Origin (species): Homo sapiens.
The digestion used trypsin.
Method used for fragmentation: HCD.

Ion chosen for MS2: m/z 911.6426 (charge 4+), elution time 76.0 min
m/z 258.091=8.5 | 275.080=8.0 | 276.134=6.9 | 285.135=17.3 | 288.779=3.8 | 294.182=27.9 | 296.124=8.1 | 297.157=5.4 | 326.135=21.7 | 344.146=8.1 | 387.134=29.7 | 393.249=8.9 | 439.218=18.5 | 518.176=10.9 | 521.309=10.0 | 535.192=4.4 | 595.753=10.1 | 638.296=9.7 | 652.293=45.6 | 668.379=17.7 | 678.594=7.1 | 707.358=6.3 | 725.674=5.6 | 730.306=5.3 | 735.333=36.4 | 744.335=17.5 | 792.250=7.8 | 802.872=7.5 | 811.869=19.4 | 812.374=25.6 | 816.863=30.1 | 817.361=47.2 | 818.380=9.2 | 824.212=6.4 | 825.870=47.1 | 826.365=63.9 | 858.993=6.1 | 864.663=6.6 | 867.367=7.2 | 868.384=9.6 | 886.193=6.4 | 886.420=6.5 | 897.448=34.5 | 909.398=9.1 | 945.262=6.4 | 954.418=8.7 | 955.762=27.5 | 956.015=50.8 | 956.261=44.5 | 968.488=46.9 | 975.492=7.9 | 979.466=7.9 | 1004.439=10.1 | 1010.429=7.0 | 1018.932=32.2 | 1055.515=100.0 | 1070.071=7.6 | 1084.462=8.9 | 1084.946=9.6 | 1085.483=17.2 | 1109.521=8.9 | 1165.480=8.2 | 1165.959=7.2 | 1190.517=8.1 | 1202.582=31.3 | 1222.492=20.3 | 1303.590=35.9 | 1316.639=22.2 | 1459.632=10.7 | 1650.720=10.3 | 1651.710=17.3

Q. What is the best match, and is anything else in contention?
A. HFQMWHHGELPSYPC(cam)EMC(cam)NFSANDFQVFK
Conf.: 99%

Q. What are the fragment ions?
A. 1055.52 y9, 826.37 b13²⁺+i, 817.36 b13-NH3²⁺, 825.87 b13²⁺, 968.49 y8, 652.29 b10²⁺, 735.33 b12-H2O²⁺, 1303.59 b10, 897.45 y7, 1018.93 b16²⁺, 1202.58 y10, 816.86 b13-H2O²⁺, 387.13 int. PC(cam)E, 294.18 y2, 1316.64 y11, 668.38 y5, 744.34 b12²⁺, 285.14 b2, 1651.71 b13+i, 518.18 int. PC(cam)EM, 1459.63 y12-NH3, 1650.72 b13, 595.75 b9²⁺, 1004.44 b7, 521.31 y4, 1084.46 b17²⁺, 393.25 y3, 954.42 b15²⁺, 258.09 int. PC(cam), 1190.52 b9, 275.08 int. C(cam)N, 792.25 int. PC(cam)EMC(cam)N, 867.37 b6, 1010.43 b16-NH3²⁺, 276.13 int. FQ, 730.31 b5

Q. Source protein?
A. Zinc finger protein 518A (ZNF518A, Q6AHZ1), residues 138 to 166.